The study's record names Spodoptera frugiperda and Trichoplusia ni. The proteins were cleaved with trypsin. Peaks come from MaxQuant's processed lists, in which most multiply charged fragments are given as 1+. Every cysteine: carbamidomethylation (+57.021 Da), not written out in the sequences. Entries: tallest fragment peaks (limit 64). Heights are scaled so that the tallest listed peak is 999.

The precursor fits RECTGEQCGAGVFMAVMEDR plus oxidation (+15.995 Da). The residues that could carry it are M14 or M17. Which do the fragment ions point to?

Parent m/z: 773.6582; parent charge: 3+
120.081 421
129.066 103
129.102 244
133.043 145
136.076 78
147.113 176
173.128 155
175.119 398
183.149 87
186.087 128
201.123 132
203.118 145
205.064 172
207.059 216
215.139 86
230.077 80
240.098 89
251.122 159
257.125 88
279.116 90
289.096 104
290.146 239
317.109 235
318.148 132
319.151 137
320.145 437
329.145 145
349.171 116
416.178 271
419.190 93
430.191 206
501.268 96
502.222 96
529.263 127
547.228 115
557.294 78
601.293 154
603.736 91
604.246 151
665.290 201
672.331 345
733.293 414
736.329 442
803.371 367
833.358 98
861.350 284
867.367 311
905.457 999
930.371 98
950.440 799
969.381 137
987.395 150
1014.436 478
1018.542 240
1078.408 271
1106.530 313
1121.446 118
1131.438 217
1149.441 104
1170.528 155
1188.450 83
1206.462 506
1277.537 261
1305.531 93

M17, not M14, is consistent with y5 at 665.290 and y6 at 736.329. Assigned site M17: RECTGEQCGAGVFMAVM(ox)EDR.

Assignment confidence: 99%
Peak labels: imm. F 120.081 | imm. C(cam) 133.043 | y1 175.119 | int GAG 186.087 | int CGA 289.096 | y2 290.146 | int AVM(ox) 318.148 | int TGEQ 416.178 | y3 419.190 | y4-CH4SO 502.222 | b4 547.228 | y5-CH4SO 601.293 | b11 2+ 603.736 | b5 604.246 | y5 665.290 | y6-CH4SO 672.331 | b6 733.293 | y6 736.329 | y7-CH4SO 803.371 | a7 833.358 | b7 861.350 | y7 867.367 | y8-CH4SO 950.440 | y8 1014.436 | b9 1078.408 | y10-CH4SO 1106.530 | a10 1121.446 | b10-H2O 1131.438 | b10 1149.441 | y10 1170.528 | b11-H2O 1188.450 | b11 1206.462 | a12 1277.537 | b12 1305.531